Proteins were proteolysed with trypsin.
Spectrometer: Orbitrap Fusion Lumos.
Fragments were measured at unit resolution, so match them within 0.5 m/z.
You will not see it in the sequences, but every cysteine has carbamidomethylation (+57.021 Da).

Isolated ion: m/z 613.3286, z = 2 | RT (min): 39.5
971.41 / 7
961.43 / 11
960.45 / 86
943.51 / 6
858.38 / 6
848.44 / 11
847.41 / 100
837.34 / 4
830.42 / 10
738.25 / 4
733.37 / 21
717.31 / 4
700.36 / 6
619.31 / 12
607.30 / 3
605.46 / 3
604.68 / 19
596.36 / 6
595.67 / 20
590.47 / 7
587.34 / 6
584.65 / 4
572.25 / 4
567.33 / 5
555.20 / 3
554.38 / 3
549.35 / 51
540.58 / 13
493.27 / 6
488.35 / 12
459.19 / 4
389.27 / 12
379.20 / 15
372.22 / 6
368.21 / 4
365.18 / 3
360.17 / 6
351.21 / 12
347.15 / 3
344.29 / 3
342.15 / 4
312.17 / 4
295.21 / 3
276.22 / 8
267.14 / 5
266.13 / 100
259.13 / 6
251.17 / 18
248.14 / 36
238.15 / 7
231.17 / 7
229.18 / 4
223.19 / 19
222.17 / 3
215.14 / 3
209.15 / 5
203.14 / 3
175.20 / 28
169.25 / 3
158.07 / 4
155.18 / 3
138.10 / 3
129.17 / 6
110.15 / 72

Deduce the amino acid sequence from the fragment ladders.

The neutral mass is 1224.643 Da for the 2+ precursor at m/z 613.3286.

y ions in order from the C-terminus, measured from water plus a proton (19.018):
y1 175.20: +156.18 = R
y2 276.22: +101.02 = T
y3 389.27: +113.05 = L/I
y4 488.35: +99.08 = V
y5 619.31: +130.96 = M
y6 733.37: +114.06 = N
y7 847.41: +114.04 = N
y8 960.45: +113.04 = L/I
From the final y ion to the full peptide (MH+): 265.20 = perhaps H + K/Q (order unknown)

The b-ion series, read from the N-terminus, with a start of 1.007 (one proton):
b 129.17: +128.16 = perhaps K/Q, or A + G (order unknown)
b 266.13: +136.96 = H
b 379.20: +113.07 = L/I
b 493.27: +114.07 = N
b 607.30: +114.03 = N
b 738.25: +130.95 = M
b 837.34: +99.09 = V
MH+ less water exceeds the last b ion by 370.30, corresponding to a gap, not read here

The steps fix [128.16]HLNNMVLTR, where a mass stands for residues that they leave open. Any L could be I.

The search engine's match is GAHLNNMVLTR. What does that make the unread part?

- GA: calculated 128.059, observed 128.16
The whole peptide comes to 1224.640 Da, against 1224.643 measured.

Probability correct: 99%
Peaks accounted for: 110.15 = Imm-H; 129.17 = b(2); 158.07 = y(1)-NH3; 175.20 = y(1); 238.15 = a(3); 248.14 = b(3)-H2O; 259.13 = y(2)-NH3; 266.13 = b(3); 276.22 = y(2); 351.21 = a(4); 372.22 = y(3)-NH3; 379.20 = b(4); 389.27 = y(3); 488.35 = y(4); 493.27 = b(5); 549.35 = y(9)++; 607.30 = b(6); 619.31 = y(5); 733.37 = y(6); 738.25 = b(7); 830.42 = y(7)-NH3; 837.34 = b(8); 847.41 = y(7); 848.44 = y(7) M+1; 943.51 = y(8)-NH3; 960.45 = y(8); 961.43 = y(8) M+1